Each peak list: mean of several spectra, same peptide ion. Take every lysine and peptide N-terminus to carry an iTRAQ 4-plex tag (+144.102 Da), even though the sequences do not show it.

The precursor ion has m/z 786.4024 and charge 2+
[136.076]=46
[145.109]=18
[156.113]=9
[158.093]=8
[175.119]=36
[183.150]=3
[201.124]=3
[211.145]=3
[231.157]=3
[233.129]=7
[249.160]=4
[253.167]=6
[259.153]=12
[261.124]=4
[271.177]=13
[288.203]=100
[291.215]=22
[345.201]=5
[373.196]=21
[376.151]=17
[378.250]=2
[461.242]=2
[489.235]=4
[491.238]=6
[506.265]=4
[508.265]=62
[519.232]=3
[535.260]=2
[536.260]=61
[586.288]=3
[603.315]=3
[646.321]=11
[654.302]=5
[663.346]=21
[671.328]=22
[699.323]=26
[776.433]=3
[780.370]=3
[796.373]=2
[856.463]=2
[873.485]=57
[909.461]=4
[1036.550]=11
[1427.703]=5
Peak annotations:
- 136.076: imm Y
- 145.109: intact tag
- 158.093: y1-NH3
- 175.119: y1
- 183.150: int PL-CO
- 211.145: int PL
- 231.157: a1
- 233.129: int YP-CO
- 259.153: b1
- 261.124: int YP
- 271.177: y2-NH3
- 288.203: y2
- 345.201: a2
- 373.196: b2
- 376.151: int PYD
- 489.235: int LPYD
- 508.265: a3
- 519.232: b3-NH3
- 536.260: b3
- 586.288: int PLPYD
- 646.321: y5-NH3
- 663.346: y5
- 671.328: a4
- 699.323: b4
- 776.433: y6
- 796.373: b5
- 856.463: y7-NH3
- 873.485: y7
- 909.461: b6
- 1036.550: y8
First choice: NNYYPLPYDIR
Confidence: 99%
Other possibilities: none
Mods: only the fixed ones; Theoretical neutral mass: 1570.7902 Da; Matched intensity: 89%; Cleavages seen: 8 of 10

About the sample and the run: Organism: Plasmodium falciparum. How were the ions fragmented? By HCD.